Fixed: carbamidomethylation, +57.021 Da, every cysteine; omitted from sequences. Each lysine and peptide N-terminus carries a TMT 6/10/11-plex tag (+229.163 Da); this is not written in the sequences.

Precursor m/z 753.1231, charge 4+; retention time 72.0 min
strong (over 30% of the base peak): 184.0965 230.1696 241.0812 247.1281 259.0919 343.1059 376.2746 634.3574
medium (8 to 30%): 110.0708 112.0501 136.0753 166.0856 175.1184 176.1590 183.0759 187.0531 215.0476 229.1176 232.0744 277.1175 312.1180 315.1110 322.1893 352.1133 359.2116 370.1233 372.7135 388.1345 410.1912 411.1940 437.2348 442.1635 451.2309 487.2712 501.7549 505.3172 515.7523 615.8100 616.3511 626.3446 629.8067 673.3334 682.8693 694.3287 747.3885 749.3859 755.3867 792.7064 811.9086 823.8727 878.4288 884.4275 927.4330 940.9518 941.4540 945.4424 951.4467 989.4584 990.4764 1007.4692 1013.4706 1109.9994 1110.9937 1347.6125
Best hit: EQREEEVEEEEKEEDEEK
Confidence: 99%
Modifications: only the fixed ones
Precursor mass error: +2.6 ppm
Matched intensity: 44%
Bonds covered: 16 of 17
Species: Homo sapiens
Residues the ladder does not order: none
Annotated peaks: 376.2746 -> y(1) | 505.3172 -> y(2) | 634.3574 -> y(3) | 749.3859 -> y(4) | 878.4288 -> y(5) | 1007.4692 -> y(6) | 682.8693 -> y(7)(2+) | 747.3885 -> y(8)(2+) | 811.9086 -> y(9)(2+) | 940.9518 -> y(11)(2+) | 884.4275 -> y(17)(3+) | 359.2116 -> b(1) | 487.2712 -> b(2) | 322.1893 -> b(3)(2+) | 451.2309 -> b(5)(2+) | 515.7523 -> b(6)(2+) | 629.8067 -> b(8)(2+) | 694.3287 -> b(9)(2+) | 792.7064 -> b(15)(3+) | 616.3511 -> y(3)-H2O | 989.4584 -> y(6)-H2O | 626.3446 -> b(3)-NH3 | 755.3867 -> b(4)-NH3 | 1013.4706 -> b(6)-NH3 | 370.1233 -> internal-EEE-H2O | 388.1345 -> internal-EEE | 230.1696 -> tag ion | 941.4540 -> y(11)(2+) 13C

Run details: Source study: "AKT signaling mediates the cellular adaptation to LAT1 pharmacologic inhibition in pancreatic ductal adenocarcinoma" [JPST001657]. The sample was obtained from Homo sapiens. Recorded for this sample: strain: MIA PaCa-2; material: cells. The peptides come from proteins digested with trypsin. MS instrument: Q Exactive.